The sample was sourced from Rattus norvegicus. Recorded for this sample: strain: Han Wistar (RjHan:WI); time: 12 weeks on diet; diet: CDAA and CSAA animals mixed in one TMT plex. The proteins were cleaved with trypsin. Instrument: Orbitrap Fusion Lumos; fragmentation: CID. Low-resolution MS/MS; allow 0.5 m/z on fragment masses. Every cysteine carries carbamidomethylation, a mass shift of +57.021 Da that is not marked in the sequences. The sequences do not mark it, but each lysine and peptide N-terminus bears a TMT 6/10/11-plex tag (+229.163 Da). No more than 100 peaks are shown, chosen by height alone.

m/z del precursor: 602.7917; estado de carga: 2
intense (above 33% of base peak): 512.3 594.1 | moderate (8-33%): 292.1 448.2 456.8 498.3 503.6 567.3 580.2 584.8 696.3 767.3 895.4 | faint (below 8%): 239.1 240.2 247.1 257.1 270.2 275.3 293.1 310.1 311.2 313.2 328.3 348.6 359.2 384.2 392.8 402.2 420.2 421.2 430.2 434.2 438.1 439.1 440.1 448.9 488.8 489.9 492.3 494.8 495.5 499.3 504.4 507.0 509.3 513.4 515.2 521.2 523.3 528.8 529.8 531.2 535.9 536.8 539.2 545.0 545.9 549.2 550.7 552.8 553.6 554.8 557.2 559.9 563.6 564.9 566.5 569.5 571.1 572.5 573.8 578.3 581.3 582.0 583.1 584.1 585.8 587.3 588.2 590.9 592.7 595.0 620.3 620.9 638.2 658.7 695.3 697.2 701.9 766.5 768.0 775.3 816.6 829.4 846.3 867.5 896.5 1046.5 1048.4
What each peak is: 512.3 (b7++), 594.1 (precursor-H2O++), 895.4 (b6), 448.2 (b6++), 767.3 (b5), 567.3 (b3), 696.3 (b4), 292.1 (y2-H2O), 420.2 (y3-H2O), 310.1 (y2), 384.2 (b5++), 430.2 (b2), 348.6 (b4++), 896.5 (b6 M+1), 697.2 (b4 M+1)
ID: EAHEAQQY
Certainty: firm
Close rivals: none in contention
Molecular formula: C49[13C]4H78N13[15N]O18; Share of listed intensity explained: 64%; Bond coverage: 6 of 7; Specificity: one end was not made by the enzyme